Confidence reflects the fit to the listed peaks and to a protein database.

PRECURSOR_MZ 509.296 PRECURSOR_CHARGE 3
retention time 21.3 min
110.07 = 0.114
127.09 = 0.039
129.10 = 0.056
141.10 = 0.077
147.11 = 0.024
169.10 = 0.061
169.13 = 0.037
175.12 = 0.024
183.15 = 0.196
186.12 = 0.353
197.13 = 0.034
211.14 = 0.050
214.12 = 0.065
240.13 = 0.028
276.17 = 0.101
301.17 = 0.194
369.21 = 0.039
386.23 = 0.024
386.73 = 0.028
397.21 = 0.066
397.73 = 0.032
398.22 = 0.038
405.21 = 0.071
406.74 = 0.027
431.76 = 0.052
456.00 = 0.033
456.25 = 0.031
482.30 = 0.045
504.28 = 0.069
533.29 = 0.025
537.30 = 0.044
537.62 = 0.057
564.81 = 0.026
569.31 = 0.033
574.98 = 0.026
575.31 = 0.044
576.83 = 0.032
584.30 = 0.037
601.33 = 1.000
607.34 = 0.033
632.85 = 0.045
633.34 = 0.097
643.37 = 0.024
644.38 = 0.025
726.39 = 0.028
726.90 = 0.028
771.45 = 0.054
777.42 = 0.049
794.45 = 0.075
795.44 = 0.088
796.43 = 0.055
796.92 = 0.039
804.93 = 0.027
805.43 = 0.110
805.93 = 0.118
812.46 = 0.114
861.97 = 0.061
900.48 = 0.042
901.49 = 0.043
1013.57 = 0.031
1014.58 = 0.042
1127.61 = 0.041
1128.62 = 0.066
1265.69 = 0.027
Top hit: QKVATLNGIPVETR
How sure: 0.99
Alternatives: n/a
Modified residues: none
Explained intensity: 48%
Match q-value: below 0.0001
Order not fixed by the main ion series: Q1-G8
Matched peaks:
- 169.13: PV-28 internal
- 175.12: y1
- 183.15: IP-28 internal
- 197.13: PV internal
- 211.14: IP internal
- 240.13: b2-17
- 276.17: y2
- 301.17: y5^2
- 397.73: b8-18^2
- 398.22: b8-17^2
- 405.21: y3
- 406.74: b8^2
- 504.28: y4
- 576.83: y11-18^2
- 584.30: y5-17
- 601.33: y5
- 794.45: b8-18
- 795.44: b8-17
- 812.46: b8

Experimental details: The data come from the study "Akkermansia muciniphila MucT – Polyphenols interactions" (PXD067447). The sample comes from Akkermansia muciniphila ATCC BAA-835. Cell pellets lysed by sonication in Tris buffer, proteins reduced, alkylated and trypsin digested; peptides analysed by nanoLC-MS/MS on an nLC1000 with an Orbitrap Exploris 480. Sample details: strain: MucT (ATCC BAA-835); material: cells; medium: basal medium; treatment: vehicle control; time: 12 h. The protein sample was treated with trypsin for digestion. Instrument: Orbitrap Exploris 480, HCD.